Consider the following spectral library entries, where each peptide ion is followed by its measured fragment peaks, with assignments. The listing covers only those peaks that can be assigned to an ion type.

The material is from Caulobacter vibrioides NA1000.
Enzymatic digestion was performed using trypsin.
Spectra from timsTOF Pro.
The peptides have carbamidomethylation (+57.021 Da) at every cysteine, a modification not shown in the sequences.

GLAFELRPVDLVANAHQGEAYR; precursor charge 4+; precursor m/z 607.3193
2256.149 [100%](y(20)) 2185.111 [55%](y(19)) 2038.052 [45%](y(18)) 2021.037 [7%](y(18)-NH3) 1795.913 [15%](y(16)) 1639.814 [23%](y(15)) 1213.619 [22%](precursor 2+) 1045.475 [4%](y(9)) 860.398 [21%](y(7)) 722.343 [32%](y(13) 2+)
706.320 [7%](y(6)-NH3) 637.003 [5%](y(17) 3+) 631.335 [10%](b(6)) 602.811 [6%](precursor-H2O 4+) 595.281 [24%](y(5)) 558.763 [9%](y(10) 2+) 550.257 [4%](y(10)-NH3 2+) 523.241 [9%](y(9) 2+) 518.255 [5%](b(5)) 348.153 [5%](int. AFE)
242.148 [4%](b(3))
ID confidence: near certain

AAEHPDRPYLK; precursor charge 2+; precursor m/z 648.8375
1296.669 [100%](precursor) 1025.557 [1%](y(8)) 888.492 [10%](y(7)) 676.417 [3%](y(5)) 639.833 [2%](precursor-H2O 2+) 577.806 [2%](y(9) 2+) 575.791 [1%](b(10) 2+) 569.298 [2%](y(9)-NH3 2+) 520.314 [3%](y(4)) 519.246 [1%](b(9) 2+)
513.281 [4%](y(8) 2+) 504.275 [1%](y(8)-H2O 2+) 409.181 [9%](b(4)) 381.188 [6%](a(4))
ID confidence: near certain

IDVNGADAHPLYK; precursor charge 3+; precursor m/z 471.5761
1299.629 [6%](y(12)) 1085.540 [41%](y(10)) 1068.516 [18%](y(10)-NH3) 971.498 [28%](y(9)) 914.482 [8%](y(8)) 843.436 [24%](y(7)) 825.433 [3%](y(7)-H2O) 728.409 [20%](y(6)) 657.373 [17%](y(5)) 592.808 [4%](y(11) 2+)
534.763 [7%](y(10)-NH3 2+) 534.267 [4%](y(10)-H2O 2+) 520.313 [100%](y(4)) 502.303 [4%](y(4)-H2O) 423.259 [8%](y(3)) 419.241 [8%](int. AHPL) 395.166 [4%](int. ADAH) 386.164 [5%](int. DVNG) 374.206 [4%](int. PLY) 358.138 [3%](int. NGAD)
310.176 [25%](y(2))
ID confidence: near certain

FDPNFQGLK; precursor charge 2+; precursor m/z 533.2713
918.464 [10%](y(8)) 803.440 [100%](y(7)) 786.407 [8%](y(7)-NH3) 706.386 [29%](y(6)) 689.362 [4%](y(6)-NH3) 592.345 [18%](y(5)) 487.228 [4%](int. PNFQ) 474.202 [1%](b(4)) 445.279 [4%](y(4)) 428.249 [7%](y(4)-NH3)
317.220 [2%](y(3)) 263.104 [4%](b(2)) 235.109 [2%](a(2))
ID confidence: near certain

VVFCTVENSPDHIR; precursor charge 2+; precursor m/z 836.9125
1474.679 [100%](y(12)) 1327.609 [35%](y(11)) 1167.569 [30%](y(10)) 1066.533 [27%](y(9)) 967.462 [47%](y(8)) 787.377 [6%](y(13) 2+) 728.831 [7%](y(12)-H2O 2+) 655.788 [6%](y(11)-NH3 2+) 637.344 [52%](y(5)) 533.765 [6%](y(9) 2+)
525.257 [6%](y(9)-NH3 2+) 506.242 [20%](b(4)) 425.263 [15%](y(3)) 409.154 [10%](int. FCT) 361.152 [8%](int. CTV) 346.212 [11%](b(3)) 244.094 [6%](int. EN)
ID confidence: near certain

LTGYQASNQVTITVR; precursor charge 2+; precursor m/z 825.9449
1650.880 [100%](precursor) 1258.663 [2%](b(12)-H2O) 1216.655 [19%](y(11)) 1088.610 [10%](y(10)) 1062.527 [3%](b(10)) 1017.569 [21%](y(9)) 930.532 [9%](y(8)) 835.396 [5%](b(8)) 817.397 [3%](b(8)-H2O) 816.494 [6%](y(7))
721.353 [2%](b(7)) 718.889 [8%](y(13) 2+) 703.343 [3%](b(7)-H2O) 690.362 [2%](y(12) 2+) 688.432 [13%](y(6)) 634.326 [13%](b(6)) 617.289 [3%](b(6)-NH3) 616.303 [4%](b(6)-H2O) 600.321 [4%](y(11)-NH3 2+) 589.367 [20%](y(5))
563.279 [15%](b(5)) 545.272 [13%](b(5)-H2O) 536.292 [2%](y(10)-NH3 2+) 375.234 [36%](y(3)) 322.140 [3%](int. TGY) 274.183 [3%](y(2))
ID confidence: near certain